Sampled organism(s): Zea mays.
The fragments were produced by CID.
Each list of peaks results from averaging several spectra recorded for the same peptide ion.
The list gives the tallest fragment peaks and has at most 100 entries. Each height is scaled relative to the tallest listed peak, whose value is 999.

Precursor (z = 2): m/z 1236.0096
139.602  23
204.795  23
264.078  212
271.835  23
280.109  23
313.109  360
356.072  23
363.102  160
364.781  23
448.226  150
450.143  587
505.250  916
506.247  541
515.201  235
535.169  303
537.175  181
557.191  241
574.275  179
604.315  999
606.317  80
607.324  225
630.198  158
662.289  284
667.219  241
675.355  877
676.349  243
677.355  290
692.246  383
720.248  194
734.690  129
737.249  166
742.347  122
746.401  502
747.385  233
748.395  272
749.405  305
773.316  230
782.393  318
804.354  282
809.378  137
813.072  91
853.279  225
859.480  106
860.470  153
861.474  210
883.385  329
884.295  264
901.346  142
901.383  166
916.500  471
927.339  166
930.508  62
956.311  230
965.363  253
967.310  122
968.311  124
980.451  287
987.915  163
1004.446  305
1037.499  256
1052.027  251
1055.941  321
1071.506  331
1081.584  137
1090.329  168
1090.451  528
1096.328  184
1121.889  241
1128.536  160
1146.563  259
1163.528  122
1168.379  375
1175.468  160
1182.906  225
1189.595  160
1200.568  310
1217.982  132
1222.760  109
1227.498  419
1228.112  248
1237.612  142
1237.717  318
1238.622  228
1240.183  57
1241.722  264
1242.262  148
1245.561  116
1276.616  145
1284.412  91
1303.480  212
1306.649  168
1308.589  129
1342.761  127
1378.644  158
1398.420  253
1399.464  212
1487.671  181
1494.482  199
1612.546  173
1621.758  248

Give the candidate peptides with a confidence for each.
C[+57.0215]MASSEADDEADDSGALAAVGC[+57.0215]LR (prob. 0.99)

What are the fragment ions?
[(448.23, "y3"), (505.25, "y4"), (604.32, "y5"), (675.36, "y6"), (746.40, "y7"), (859.48, "y8"), (930.51, "y9"), (1189.60, "y12"), (1090.45, "y22++"), (363.10, "b3"), (450.14, "b4"), (537.18, "b5"), (737.25, "b7"), (967.31, "b9"), (1096.33, "b10"), (1612.55, "b16"), (1487.67, "y15-NH3"), (264.08, "a2"), (1227.50, "parent-NH3++"), (506.25, "y4 isotope"), (676.35, "y6 isotope"), (968.31, "b9 isotope")]

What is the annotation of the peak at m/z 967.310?
What appears at m/z 967.310 is b9, namely the first 9 residues (CMASSEADD), charge 1+.